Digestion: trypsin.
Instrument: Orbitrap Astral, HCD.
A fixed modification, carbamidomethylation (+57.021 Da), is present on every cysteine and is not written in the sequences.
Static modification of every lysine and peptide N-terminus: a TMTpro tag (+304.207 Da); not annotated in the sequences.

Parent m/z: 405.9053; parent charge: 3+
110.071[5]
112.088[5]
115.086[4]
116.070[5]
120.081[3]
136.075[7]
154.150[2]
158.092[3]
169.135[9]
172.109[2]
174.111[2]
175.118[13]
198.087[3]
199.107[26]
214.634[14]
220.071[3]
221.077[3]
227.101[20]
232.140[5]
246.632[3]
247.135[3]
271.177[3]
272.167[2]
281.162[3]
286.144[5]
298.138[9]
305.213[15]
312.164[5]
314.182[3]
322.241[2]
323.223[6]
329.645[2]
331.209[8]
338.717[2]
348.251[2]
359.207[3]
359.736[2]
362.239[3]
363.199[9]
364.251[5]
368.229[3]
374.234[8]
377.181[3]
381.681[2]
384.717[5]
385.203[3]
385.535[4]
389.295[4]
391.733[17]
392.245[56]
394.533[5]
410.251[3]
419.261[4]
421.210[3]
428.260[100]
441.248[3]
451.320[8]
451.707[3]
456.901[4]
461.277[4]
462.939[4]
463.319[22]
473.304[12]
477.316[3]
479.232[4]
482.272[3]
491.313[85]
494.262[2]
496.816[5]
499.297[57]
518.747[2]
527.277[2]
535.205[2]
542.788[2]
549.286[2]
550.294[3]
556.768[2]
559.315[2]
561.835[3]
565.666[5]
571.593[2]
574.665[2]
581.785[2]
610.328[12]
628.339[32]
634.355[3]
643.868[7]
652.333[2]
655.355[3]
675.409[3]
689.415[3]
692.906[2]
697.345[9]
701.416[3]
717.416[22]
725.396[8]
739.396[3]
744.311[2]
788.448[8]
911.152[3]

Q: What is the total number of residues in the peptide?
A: Residue count: 9.

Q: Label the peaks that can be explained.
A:
  175.118 y1
  232.140 y2
  331.209 y3
  428.260 y4
  214.634 y4²⁺
  499.297 y5
  628.339 y6
  725.396 y7
  363.199 y7²⁺
  392.245 b1
  491.313 b2
  788.448 b5
  158.092 y1-NH3
  314.182 y3-NH3
  410.251 y4-H2O
  482.272 y5-NH3
  610.328 y6-H2O
  473.304 b2-H2O
  364.251 a1
  463.319 a2
  199.107 int. PE-CO
  227.101 int. PE
  298.138 int. PEA
  494.262 int. PEAPV
  112.088 imm R-NH3
  305.213 tag ion

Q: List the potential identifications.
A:
* SVPEAPVGR (confident, 99%)

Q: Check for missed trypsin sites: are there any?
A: No.

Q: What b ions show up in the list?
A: b1, b2 and b5.

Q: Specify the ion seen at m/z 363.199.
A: The signal at m/z 363.199 is annotated y7²⁺: the last 7 residues (PEAPVGR), charge 2+.